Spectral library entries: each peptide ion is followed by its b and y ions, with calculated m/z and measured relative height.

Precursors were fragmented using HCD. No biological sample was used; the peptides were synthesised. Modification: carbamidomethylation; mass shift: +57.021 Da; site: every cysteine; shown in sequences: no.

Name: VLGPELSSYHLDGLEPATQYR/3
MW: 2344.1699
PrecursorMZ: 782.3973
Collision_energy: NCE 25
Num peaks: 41
175.119 2 y1
213.160 34 b2
270.181 10 b3
338.182 2 y2
367.234 1 b4
368.193 29 y6²⁺
432.714 1 y7²⁺
466.241 2 y3
496.277 2 b5
542.277 2 b10²⁺
567.289 3 y4
598.819 1 b11²⁺
609.361 4 b6
631.822 1 y11²⁺
638.326 2 y5
656.333 2 b12²⁺
684.843 2 b13²⁺
696.393 1 b7
735.378 49 y6
741.385 2 b14²⁺
781.884 11 y13²⁺
805.907 6 b15²⁺
825.400 5 y14²⁺
854.433 1 b16²⁺
864.421 10 y7
868.916 27 y15²⁺
889.952 1 b17²⁺
925.458 13 y16²⁺
977.505 1 y8
989.979 6 y17²⁺
1034.526 6 y9
1038.505 16 y18²⁺
1067.016 100 y19²⁺
1083.547 1 b10
1123.558 7 y20²⁺
1149.553 6 y10
1262.638 3 y11
1368.679 1 b13
1399.696 5 y12
1481.763 1 b14
1610.806 1 b15

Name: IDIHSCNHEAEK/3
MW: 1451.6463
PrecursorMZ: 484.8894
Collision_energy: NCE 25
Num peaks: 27
147.113 11 y1
229.118 25 b2
240.134 1 b4²⁺
276.155 2 y2
307.151 3 y5²⁺
342.202 2 b3
347.193 7 y3
364.172 1 y6²⁺
420.687 1 b7²⁺
444.187 3 y7²⁺
476.235 7 y4
479.261 5 b4
487.703 37 y8²⁺
489.217 4 b8²⁺
553.738 8 b9²⁺
556.233 70 y9²⁺
566.293 1 b5
589.256 7 b10²⁺
612.775 62 y10²⁺
653.778 21 b11²⁺
670.288 100 y11²⁺
726.324 1 b6
727.337 2 y6
840.367 2 b7
887.368 2 y7
974.400 9 y8
1111.458 1 y9

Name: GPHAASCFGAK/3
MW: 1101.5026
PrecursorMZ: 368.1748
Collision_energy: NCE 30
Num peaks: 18
147.113 58 y1
155.081 3 b2
182.092 1 b4²⁺
211.624 9 y4²⁺
217.611 3 b5²⁺
218.150 28 y2
275.171 100 y3
291.639 4 y5²⁺
292.140 15 b3
341.142 2 b7²⁺
363.178 19 b4
422.240 82 y4
434.215 32 b5
474.721 2 y9²⁺
521.247 22 b6
582.270 19 y5
669.302 5 y6
681.277 16 b7

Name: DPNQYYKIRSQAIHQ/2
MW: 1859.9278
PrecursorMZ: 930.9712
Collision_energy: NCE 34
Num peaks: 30
147.076 22 y1
213.087 11 b2
284.135 100 y2
327.130 12 b3
397.219 10 y3
455.188 29 b4
468.257 10 y4
596.315 2 y5
618.252 13 b5
683.347 10 y6
697.347 4 b11²⁺
703.881 4 y11²⁺
732.865 9 b12²⁺
767.910 7 y12²⁺
781.315 5 b6
789.407 7 b13²⁺
824.931 7 y13²⁺
839.448 23 y7
857.937 12 b14²⁺
873.458 64 y14²⁺
952.532 22 y8
1022.494 5 b8
1080.627 27 y9
1243.691 40 y10
1393.686 4 b11
1406.754 34 y11
1464.723 12 b12
1534.812 11 y12
1577.807 26 b13
1648.855 4 y13

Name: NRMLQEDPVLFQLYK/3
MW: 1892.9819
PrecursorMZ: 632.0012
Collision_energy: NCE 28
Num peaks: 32
147.113 8 y1
258.142 1 b4²⁺
271.151 9 b2
310.176 10 y2
322.171 7 b5²⁺
386.692 6 b6²⁺
402.192 9 b3
406.239 2 y6²⁺
423.260 6 y3
444.206 16 b7²⁺
492.732 23 b8²⁺
504.300 56 y8²⁺
515.276 38 b4
542.266 4 b9²⁺
551.319 9 y4
561.813 1 y9²⁺
598.808 3 b10²⁺
626.335 1 y10²⁺
643.334 33 b5
672.342 3 b11²⁺
698.387 43 y5
772.377 17 b6
792.914 1 b13²⁺
811.471 78 y6
887.404 100 b7
910.540 19 y7
984.457 1 b8
1007.592 51 y8
1083.525 16 b9
1122.619 6 y9
1196.609 3 b10
1251.662 4 y10

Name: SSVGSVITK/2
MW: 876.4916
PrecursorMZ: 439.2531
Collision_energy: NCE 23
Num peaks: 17
147.113 3 y1
175.071 31 b2
248.160 6 y2
274.140 3 b3
331.161 2 b4
352.221 22 y7²⁺
361.245 3 y3
395.737 4 y8²⁺
418.193 1 b5
460.313 2 y4
517.262 1 b6
547.345 9 y5
604.366 100 y6
630.346 1 b7
703.435 65 y7
731.393 1 b8
790.467 5 y8

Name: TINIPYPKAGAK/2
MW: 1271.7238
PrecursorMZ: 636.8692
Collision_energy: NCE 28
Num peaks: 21
147.113 2 y1
215.139 14 b2
218.150 1 y2
275.171 1 y3
329.182 57 b3
346.208 2 y4
416.240 9 y8²⁺
442.266 9 b4
472.782 2 y9²⁺
474.303 1 y5
529.803 7 y10²⁺
539.319 1 b5
571.356 12 y6
586.345 1 y11²⁺
702.382 1 b6
734.420 3 y7
831.472 100 y8
944.556 6 y9
998.567 1 b9
1058.599 17 y10
1126.625 1 b11

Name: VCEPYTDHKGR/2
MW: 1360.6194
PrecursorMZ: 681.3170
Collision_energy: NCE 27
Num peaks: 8
260.106 38 b2
389.149 30 b3
487.246 35 y8²⁺
497.294 15 y4
551.767 12 y9²⁺
631.783 38 y10²⁺
973.485 100 y8
1102.528 36 y9

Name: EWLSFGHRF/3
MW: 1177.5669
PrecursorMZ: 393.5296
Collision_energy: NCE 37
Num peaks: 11
166.086 7 y1
230.127 11 y3²⁺
258.638 14 y4²⁺
322.187 12 y2
332.172 16 y5²⁺
375.688 6 y6²⁺
459.246 14 y3
516.268 100 y4
663.336 26 y5
750.368 37 y6
863.452 2 y7

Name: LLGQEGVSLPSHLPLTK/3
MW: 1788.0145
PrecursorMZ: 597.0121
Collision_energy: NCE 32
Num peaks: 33
147.113 8 y1
227.175 40 b2
248.160 13 y2
284.197 6 b3
354.724 4 y6²⁺
361.245 2 y3
398.240 1 y7²⁺
412.255 3 b4
446.766 35 y8²⁺
458.297 59 y4
503.308 6 y9²⁺
541.298 2 b5
546.824 13 y10²⁺
571.381 10 y5
596.358 6 y11²⁺
598.320 2 b6
609.828 1 b12²⁺
624.869 24 y12²⁺
689.390 27 y13²⁺
708.440 7 y6
753.420 5 y14²⁺
781.930 74 y15²⁺
784.420 2 b8
795.472 8 y7
838.473 18 y16²⁺
892.525 100 y8
1005.609 13 y9
1092.641 43 y10
1191.710 4 y11
1218.648 2 b12
1248.731 11 y12
1331.732 1 b13
1377.774 7 y13

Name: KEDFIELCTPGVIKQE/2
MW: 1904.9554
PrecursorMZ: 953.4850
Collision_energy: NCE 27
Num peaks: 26
258.145 13 b2
276.119 37 y2
373.172 28 b3
404.214 100 y3
517.298 44 y4
520.240 15 b4
633.324 45 b5
645.805 7 b11²⁺
673.388 4 y6
695.340 4 b12²⁺
762.367 38 b6
770.441 95 y7
815.929 6 b14²⁺
871.488 39 y8
875.451 39 b7
879.958 72 b15²⁺
1031.519 30 y9
1035.482 28 b8
1136.529 49 b9
1144.603 31 y10
1273.646 33 y11
1290.604 7 b11
1386.730 10 y12
1389.672 25 b12
1502.756 18 b13
1630.851 3 b14